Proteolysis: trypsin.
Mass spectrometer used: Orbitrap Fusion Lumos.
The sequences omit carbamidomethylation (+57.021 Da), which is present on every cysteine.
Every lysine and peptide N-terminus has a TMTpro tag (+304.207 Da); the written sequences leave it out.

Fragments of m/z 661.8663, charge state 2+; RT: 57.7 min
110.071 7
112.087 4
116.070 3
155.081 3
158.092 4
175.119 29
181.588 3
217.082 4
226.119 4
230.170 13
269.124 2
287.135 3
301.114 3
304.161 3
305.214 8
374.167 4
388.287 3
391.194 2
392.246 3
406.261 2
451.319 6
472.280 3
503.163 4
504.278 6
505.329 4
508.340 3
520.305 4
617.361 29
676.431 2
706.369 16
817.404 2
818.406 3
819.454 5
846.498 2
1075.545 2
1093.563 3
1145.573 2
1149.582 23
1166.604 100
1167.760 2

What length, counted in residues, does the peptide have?
It has 9 residues.

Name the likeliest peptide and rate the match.
TNADLLSER [0.99]

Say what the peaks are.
[(112.087, "Imm-R-NH3"), (158.092, "y1-NH3"), (175.119, "y1"), (287.135, "y2-NH3"), (301.114, "int(NAD)"), (304.161, "y2"), (305.214, "cleaved tag"), (374.167, "y3-NH3"), (391.194, "y3"), (406.261, "b1"), (504.278, "y4"), (520.305, "b2"), (617.361, "y5"), (706.369, "b4"), (819.454, "b5")]

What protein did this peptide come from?
Cingulin-like protein 1 (Cgnl1, Q6AW69), residues 1078 to 1086.